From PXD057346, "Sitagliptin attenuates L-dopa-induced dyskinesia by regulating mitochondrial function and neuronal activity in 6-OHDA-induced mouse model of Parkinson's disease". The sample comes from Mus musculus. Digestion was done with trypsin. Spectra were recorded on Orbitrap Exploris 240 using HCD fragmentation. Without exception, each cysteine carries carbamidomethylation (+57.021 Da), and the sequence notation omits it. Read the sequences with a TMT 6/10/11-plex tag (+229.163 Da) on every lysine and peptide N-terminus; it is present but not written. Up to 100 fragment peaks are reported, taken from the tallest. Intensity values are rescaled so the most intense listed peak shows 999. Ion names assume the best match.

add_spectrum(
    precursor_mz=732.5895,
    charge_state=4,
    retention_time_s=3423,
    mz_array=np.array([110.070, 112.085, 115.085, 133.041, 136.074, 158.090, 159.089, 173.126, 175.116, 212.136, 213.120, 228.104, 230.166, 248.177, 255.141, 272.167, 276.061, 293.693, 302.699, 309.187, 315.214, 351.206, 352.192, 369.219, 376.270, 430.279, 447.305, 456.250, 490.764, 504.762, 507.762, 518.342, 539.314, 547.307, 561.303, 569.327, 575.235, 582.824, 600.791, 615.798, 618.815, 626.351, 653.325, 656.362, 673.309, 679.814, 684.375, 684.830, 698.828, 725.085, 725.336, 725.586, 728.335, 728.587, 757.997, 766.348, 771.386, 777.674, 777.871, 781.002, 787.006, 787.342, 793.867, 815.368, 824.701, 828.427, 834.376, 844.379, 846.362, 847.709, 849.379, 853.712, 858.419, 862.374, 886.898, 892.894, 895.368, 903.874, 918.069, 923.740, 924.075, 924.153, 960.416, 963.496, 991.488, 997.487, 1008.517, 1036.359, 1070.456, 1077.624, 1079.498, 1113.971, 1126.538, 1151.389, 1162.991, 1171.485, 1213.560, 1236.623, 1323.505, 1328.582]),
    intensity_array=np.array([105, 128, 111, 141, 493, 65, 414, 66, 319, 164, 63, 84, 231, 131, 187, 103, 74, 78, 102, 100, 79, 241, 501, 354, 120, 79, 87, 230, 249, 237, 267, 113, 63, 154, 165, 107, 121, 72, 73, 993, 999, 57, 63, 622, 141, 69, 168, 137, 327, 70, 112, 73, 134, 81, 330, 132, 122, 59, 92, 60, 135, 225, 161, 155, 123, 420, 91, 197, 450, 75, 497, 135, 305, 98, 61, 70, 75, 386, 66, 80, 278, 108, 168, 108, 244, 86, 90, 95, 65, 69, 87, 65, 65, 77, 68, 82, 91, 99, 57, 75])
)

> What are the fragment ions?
[(175.116, "y(1) +R"), (272.167, "y(2) +P"), (369.219, "y(3) +P"), (456.250, "y(4) +S"), (569.327, "y(5) +L"), (656.362, "y(6) +S"), (771.386, "y(7) +D"), (858.419, "y(8) +S"), (507.762, "y(9)++ +R"), (615.798, "y(11)++ +SE"), (673.309, "y(12)++ +D"), (766.348, "y(13)++ +W"), (846.362, "y(14)++ +C"), (903.874, "y(15)++ +D"), (960.416, "y(16)++ +I"), (1070.456, "y(18)++ +GY"), (1113.971, "y(19)++ +S"), (1171.485, "y(20)++ +D"), (430.279, "b(2) +SI"), (293.693, "b(3)++ +R"), (351.206, "b(4)++ +D"), (1008.517, "b(7) +SGY"), (504.762, "b(7)++"), (561.303, "b(8)++ +I"), (1236.623, "b(9) +D"), (618.815, "b(9)++"), (698.828, "b(10)++ +C"), (849.379, "b(12)++ +WD"), (892.894, "b(13)++ +S"), (757.997, "b(17)+++"), (787.006, "b(18)+++ +S"), (824.701, "b(19)+++ +L"), (853.712, "b(20)+++ +S"), (158.090, "y(1)-NH3"), (255.141, "y(2)-NH3"), (352.192, "y(3)-NH3"), (997.487, "y(9)-NH3"), (1126.538, "y(10)-NH3"), (1213.560, "y(11)-NH3"), (1328.582, "y(12)-NH3"), (895.368, "y(15)-NH3++"), (684.375, "b(4)-NH3"), (828.427, "b(6)-NH3"), (991.488, "b(7)-NH3"), (728.335, "parent-NH3++++"), (276.061, "internal DC"), (112.085, "R-NH3 immonium"), (133.041, "C(cam) immonium"), (136.074, "Y immonium"), (159.089, "W immonium"), (230.166, "whole tag"), (728.587, "parent-NH3++++ isotope"), (787.342, "b(18)+++ isotope")]

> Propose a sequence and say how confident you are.
SIRDSGYIDCWDSERSDSLSPPR, probability 0.99

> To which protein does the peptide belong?
LIM and calponin homology domains-containing protein 1 (Limch1, Q3UH68), residues 173 to 195.

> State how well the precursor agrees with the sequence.
The calculated m/z equals 732.6002; accordingly, the error equals -14.7 ppm.

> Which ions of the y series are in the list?
y1, y2, y3, y4, y5, y6, y7, y8, y9, y11, y12, y13, y14, y15, y16, y18, y19 and y20.